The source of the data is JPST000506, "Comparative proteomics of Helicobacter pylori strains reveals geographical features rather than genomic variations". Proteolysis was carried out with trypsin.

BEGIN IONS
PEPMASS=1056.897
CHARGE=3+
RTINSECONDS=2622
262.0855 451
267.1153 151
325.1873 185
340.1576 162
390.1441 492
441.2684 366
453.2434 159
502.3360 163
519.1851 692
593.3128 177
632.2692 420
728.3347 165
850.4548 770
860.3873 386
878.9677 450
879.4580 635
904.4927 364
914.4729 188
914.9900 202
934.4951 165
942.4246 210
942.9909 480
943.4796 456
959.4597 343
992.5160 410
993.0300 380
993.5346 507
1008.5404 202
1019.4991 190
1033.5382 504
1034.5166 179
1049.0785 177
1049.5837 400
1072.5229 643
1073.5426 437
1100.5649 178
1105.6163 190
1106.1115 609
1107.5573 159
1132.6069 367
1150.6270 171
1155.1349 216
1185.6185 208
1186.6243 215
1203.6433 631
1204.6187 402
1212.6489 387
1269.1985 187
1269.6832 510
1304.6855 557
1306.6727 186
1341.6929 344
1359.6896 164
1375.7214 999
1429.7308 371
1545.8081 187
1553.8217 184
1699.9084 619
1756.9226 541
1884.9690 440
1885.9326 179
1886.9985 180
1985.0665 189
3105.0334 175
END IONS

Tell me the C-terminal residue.
That is lysine (K).

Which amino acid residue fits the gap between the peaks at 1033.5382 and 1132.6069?
The spacing of 99.0687 matches valine (V), whose residue mass is 99.0684.

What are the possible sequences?
M[+15.9949]NQEILDVLIVGAGPGGIATAVEC[+57.0215]EIAGVKK
Confidence: 99%

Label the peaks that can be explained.
y5 at 502.3360 | y8 at 904.4927 | y9 at 1033.5382 | y10 at 1132.6069 | y11 at 1203.6433 | y12 at 1304.6855 | y13 at 1375.7214 | y15 at 1545.8081 | y17 at 1699.9084 | y17²⁺ at 850.4548 | y18 at 1756.9226 | y18²⁺ at 878.9677 | y19²⁺ at 914.4729 | y20 at 1884.9690 | y20²⁺ at 942.9909 | y21²⁺ at 992.5160 | y22²⁺ at 1049.0785 | y23²⁺ at 1105.6163 | y24²⁺ at 1155.1349 | y25²⁺ at 1212.6489 | y26²⁺ at 1269.1985 | b2 at 262.0855 | b3 at 390.1441 | b4 at 519.1851 | b5 at 632.2692 | b7 at 860.3873 | b8 at 959.4597 | b9 at 1072.5229 | b10 at 1185.6185 | b12 at 1341.6929 | y11-NH3 at 1186.6243 | y11-H2O²⁺ at 593.3128 | y20-NH3²⁺ at 934.4951 | b6-NH3 at 728.3347 | b8-NH3 at 942.4246 | b9-CH4SO at 1008.5404 | internal PGGI at 325.1873 | internal ILDV at 441.2684 | y22²⁺ 13C at 1049.5837

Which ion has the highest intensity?
Peak m/z 1375.7214 -> y13: the last 13 residues (ATAVECEIAGVKK), charge 1+.